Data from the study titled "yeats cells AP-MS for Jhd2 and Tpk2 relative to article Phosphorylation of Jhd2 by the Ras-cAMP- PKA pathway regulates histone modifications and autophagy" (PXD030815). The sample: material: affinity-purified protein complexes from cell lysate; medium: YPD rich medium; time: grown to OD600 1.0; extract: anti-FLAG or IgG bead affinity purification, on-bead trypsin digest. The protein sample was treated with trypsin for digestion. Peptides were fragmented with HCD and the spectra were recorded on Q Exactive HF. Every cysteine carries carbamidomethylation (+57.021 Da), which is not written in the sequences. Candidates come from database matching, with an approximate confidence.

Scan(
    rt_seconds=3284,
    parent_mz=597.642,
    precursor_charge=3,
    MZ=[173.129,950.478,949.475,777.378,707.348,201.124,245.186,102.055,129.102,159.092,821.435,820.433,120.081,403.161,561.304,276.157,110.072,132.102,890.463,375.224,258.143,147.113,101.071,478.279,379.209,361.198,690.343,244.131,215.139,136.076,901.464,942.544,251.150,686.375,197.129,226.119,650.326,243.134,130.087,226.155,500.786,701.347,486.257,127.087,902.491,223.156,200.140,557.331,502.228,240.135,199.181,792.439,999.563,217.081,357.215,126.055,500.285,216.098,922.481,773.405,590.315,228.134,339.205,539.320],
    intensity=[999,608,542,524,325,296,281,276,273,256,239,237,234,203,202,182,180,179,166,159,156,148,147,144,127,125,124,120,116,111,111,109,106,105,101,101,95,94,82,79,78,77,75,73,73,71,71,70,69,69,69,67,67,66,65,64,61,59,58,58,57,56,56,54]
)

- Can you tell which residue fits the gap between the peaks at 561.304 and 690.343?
  A gap of 129.039 fits glutamate (E), residue mass 129.043.

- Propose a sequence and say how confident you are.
  SLDKLESQISEWVEK
Reliability: 0.99

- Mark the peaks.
  101.071,immonium Q
102.055,immonium E
129.102,y(1)-H2O+
130.087,y(1)-NH3+
147.113,y(1)+
159.092,immonium W
173.129,a(2)+
201.124,b(2)+
258.143,y(2)-H2O+
276.157,y(2)+
357.215,y(3)-H2O+
375.224,y(3)+
403.161,SEW internal
486.257,DKLE internal
502.228,SEWV internal
539.320,b(5)-H2O+
557.331,b(5)+
561.304,y(4)+
686.375,b(6)+
690.343,y(5)+
773.405,b(7)+
777.378,y(6)+
890.463,y(7)+
901.464,b(8)+

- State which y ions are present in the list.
  y1, y2, y3, y4, y5, y6 and y7.

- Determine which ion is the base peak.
  m/z 173.129 is labelled a(2)+, which refers to the first 2 residues (SL), charge 1+, minus CO.

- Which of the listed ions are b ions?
  b2, b5, b6, b7 and b8.